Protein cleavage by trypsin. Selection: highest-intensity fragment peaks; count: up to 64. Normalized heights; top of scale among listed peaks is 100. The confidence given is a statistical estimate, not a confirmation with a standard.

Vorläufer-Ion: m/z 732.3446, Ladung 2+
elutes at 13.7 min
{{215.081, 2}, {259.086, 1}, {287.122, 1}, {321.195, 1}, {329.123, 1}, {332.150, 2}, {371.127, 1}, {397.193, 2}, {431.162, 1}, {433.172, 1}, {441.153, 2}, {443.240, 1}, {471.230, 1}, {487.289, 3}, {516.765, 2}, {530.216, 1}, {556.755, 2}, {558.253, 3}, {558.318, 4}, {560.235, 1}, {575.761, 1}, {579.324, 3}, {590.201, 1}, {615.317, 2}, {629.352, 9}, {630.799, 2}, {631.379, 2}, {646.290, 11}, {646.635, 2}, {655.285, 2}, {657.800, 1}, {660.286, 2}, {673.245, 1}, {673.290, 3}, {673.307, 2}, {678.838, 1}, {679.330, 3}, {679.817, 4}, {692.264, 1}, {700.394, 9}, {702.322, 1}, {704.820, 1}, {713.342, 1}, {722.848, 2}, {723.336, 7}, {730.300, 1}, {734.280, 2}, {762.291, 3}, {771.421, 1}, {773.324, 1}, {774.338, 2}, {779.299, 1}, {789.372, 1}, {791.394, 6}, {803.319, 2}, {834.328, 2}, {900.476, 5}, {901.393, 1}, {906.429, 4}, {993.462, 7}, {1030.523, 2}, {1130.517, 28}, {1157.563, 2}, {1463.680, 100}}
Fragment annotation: {"y5": 579.324, "y7": 791.394, "y8": 906.429, "y9": 993.462, "y10": 1130.517, "b4": 471.230, "b6": 673.290, "y10-H2O 2+": 556.755, "b6-H2O": 655.285, "a4": 443.240, "precursor-H2O 2+": 723.336, "precursor": 1463.680}
Sequences that fit:
#1 AVYHSDPDAVYAR (prob. 0.90)
Formula: C65H94N18O21; Precursor mass error: -6.4 ppm; Explained intensity: 59%; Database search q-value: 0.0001; Residues the ladder does not order: A1-Y3, P7-D8, A9-R13